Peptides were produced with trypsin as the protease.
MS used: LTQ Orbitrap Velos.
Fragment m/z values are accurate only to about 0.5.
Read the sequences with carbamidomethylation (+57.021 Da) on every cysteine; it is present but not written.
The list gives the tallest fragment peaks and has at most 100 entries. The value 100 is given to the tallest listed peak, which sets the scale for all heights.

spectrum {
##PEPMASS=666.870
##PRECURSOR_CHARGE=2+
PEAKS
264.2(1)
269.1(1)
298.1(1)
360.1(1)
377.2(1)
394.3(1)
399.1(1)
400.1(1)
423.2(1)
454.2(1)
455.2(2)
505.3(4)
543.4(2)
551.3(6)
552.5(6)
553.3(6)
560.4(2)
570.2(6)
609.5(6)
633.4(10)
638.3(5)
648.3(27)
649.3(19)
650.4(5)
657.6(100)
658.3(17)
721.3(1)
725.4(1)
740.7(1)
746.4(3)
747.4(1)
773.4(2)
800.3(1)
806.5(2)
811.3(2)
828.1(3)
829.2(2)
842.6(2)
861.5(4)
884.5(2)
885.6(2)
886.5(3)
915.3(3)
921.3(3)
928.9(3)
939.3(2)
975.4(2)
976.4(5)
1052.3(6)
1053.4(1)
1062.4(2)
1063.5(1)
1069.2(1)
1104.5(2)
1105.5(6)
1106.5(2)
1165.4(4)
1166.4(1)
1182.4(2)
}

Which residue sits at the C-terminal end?
Lysine, symbol K.

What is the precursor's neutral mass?
Using (m/z − 1.00728) × 2, the mass is 1331.725 Da.

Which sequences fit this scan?
QVEDDIQQLLK(+4.03) (confidence 99%)

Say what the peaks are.
377.2 y3, 505.3 y4, 570.2 b5-NH3, 633.4 y5, 657.6 precursor-H2O²⁺, 746.4 y6, 747.4 y6 M+1, 861.5 y7, 939.3 b8-NH3, 976.4 y8, 1052.3 b9-NH3, 1053.4 b9-NH3 M+1, 1105.5 y9, 1106.5 y9 M+1, 1165.4 b10-NH3, 1166.4 b10-NH3 M+1

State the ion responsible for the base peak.
The annotation at m/z 657.6 is precursor-H2O²⁺, which stands for the whole peptide after loss of water.